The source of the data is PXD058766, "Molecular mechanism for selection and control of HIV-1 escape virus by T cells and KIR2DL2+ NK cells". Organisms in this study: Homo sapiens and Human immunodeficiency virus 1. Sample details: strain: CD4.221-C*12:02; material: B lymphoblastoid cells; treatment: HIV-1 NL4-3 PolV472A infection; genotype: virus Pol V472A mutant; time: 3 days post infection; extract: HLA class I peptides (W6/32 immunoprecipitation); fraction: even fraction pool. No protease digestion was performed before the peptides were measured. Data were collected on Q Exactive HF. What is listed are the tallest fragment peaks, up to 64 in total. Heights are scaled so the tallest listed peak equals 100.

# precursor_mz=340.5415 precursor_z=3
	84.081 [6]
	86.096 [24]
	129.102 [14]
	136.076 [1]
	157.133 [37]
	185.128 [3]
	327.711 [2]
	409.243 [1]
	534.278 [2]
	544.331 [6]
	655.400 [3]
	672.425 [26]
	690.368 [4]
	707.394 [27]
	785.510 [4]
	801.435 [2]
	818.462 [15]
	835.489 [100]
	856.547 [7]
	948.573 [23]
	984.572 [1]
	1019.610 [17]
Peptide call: AIKGVGRRY (90%)
Chemical formula: C45H78N16O11
Error: -0.9 ppm
Intensity explained: 80%
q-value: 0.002
Protein: Small ribosomal subunit protein uS13 (RPS18, P62269)
Taxon: Homo sapiens
Precursor neutral mass: 1018.603 Da
Fragment matches: imm(K-NH3) = 84.081 | imm(L/I) = 86.096 | imm(Y) = 136.076 | a2 = 157.133 | b2 = 185.128 | y4-NH3 = 534.278 | y6-NH3 = 690.368 | y6 = 707.394 | y7-NH3 = 818.462 | y7 = 835.489 | y8 = 948.573 | precursor = 1019.610